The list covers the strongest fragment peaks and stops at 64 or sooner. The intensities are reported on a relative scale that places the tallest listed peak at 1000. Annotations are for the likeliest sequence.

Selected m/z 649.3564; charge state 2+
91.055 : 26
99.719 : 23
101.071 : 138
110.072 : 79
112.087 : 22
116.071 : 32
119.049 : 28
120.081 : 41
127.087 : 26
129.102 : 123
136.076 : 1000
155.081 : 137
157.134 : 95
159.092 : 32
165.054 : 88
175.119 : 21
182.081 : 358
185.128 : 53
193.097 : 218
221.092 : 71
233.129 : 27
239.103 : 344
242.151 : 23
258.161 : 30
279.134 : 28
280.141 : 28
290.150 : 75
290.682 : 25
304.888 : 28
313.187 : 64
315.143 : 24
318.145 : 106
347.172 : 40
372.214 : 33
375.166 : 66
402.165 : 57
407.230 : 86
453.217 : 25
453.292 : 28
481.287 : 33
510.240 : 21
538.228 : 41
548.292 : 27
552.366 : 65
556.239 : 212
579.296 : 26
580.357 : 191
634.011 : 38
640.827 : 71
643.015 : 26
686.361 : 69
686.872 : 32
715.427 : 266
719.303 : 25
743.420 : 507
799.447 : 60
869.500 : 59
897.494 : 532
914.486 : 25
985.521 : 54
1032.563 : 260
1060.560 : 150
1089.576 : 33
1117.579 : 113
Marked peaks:
- y3 +PYK, 407.230
- y6 +AAH, 686.361
- y7 +I, 799.447
- y8 +W, 985.521
- b2 +AL, 185.128
- b3 +Q, 313.187
- y1-H2O, 129.102
- a2, 157.134
- internal AAH, 280.141
- immonium Q, 101.071
- immonium H, 110.072
- immonium Y, 136.076
- immonium W, 159.092
Matches:
1) ALQWIAAHPYK | 0.95
PTMs: none
Calculated mass: 1296.6979 Da
Precursor error: +0.3 ppm
Matched intensity: 28%
Bonds covered: 5 of 10
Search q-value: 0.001
Source protein: Pupal cuticle protein Edg-78E (HERILL_LOCUS13157, A0A7R8V1W0)
Residues: 111-121
Precursor neutral mass: 1296.698 Da
Stretches of unproven order: A1-L2, A6-H8, P9-K11

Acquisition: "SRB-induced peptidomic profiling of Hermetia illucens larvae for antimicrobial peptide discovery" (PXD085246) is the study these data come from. Sample from Hermetia illucens. Conditions of this sample: material: whole larvae; time: fifth-instar larvae, 24 h after challenge; treatment: untreated control; extract: 8 M urea lysate, ultrafiltration filtrate (peptides). Enzyme field: none; sample not digested. Acquisition details: instrument Q Exactive HF-X, fragmentation HCD.